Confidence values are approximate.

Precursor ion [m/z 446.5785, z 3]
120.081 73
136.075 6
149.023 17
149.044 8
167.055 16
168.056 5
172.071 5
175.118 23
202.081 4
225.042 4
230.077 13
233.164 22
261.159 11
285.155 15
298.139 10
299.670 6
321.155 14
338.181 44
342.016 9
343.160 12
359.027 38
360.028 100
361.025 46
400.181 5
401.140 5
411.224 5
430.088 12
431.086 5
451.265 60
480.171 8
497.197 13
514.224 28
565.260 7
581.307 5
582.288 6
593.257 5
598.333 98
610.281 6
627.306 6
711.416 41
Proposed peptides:
  NDINGLLFLYR [99%]
Molecular formula: C62H96N16O17
Calculated mass: 1336.7139 Da
Matched intensity: 62%
Bond coverage: 8 of 10
Organism: Saccharomyces cerevisiae
Neutral mass: 1336.714 Da
Residues the ladder does not order: N1-D2, N4-G5
What each peak is: immonium F at 120.081, immonium Y at 136.075, int. NG at 172.071, y1 at 175.118, a2 at 202.081, b2 at 230.077, int. LF-CO at 233.164, int. LF at 261.159, int. ING at 285.155, y4 2+ at 299.670, y2-NH3 at 321.155, y2 at 338.181, b3 at 343.160, int. DING at 400.181, y3 at 451.265, b5-NH3 at 497.197, b5 at 514.224, y4-NH3 at 581.307, y4 at 598.333, b6-NH3 at 610.281, b6 at 627.306, y5 at 711.416

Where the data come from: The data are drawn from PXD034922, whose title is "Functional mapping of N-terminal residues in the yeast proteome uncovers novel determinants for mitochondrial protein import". The sample material stems from Saccharomyces cerevisiae. Recorded for this sample: strain: BY4741; material: cells; genotype: ARD1-protein A tagged; treatment: bait Ard1p (NatA); extract: IgG affinity purification of translating ribosomes (sel-TRAP). Proteolytic enzyme: trypsin. Which instrument and fragmentation? Q Exactive and HCD.